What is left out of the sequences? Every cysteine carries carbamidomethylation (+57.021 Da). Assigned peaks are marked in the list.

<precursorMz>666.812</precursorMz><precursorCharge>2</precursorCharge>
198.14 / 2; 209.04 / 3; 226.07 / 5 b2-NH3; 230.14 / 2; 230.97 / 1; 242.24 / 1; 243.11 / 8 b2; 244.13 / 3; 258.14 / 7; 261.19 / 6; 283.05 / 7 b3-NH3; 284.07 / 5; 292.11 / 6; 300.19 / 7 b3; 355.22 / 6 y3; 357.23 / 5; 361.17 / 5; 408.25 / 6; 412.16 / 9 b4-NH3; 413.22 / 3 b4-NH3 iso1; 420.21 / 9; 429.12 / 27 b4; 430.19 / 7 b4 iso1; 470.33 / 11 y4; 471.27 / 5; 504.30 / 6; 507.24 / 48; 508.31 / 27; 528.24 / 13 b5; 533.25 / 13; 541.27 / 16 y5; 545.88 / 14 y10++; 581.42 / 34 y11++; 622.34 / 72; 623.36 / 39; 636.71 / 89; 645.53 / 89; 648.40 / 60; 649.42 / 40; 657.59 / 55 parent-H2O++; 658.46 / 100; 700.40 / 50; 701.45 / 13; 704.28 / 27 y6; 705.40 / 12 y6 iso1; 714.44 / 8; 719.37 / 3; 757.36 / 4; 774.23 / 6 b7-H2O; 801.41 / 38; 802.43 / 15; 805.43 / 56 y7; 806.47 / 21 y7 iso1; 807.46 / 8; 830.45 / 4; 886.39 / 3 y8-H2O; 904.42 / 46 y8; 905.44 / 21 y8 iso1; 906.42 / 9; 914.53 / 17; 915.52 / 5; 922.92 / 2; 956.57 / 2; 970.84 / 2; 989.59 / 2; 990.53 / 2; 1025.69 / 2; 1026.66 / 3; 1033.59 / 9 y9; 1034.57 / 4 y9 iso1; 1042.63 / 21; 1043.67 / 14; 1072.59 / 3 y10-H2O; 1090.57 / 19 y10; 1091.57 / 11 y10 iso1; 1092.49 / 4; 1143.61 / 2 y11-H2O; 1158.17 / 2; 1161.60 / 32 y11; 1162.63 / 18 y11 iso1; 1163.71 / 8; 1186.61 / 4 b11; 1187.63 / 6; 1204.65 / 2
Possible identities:
* (carb)-QAGEVTYADAHK (fair)

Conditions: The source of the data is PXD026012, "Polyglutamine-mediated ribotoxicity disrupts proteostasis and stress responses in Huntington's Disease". The study's record names Homo sapiens and Mus musculus. Protein cleavage by trypsin. The fragment scans are low resolution (about ±0.5 m/z).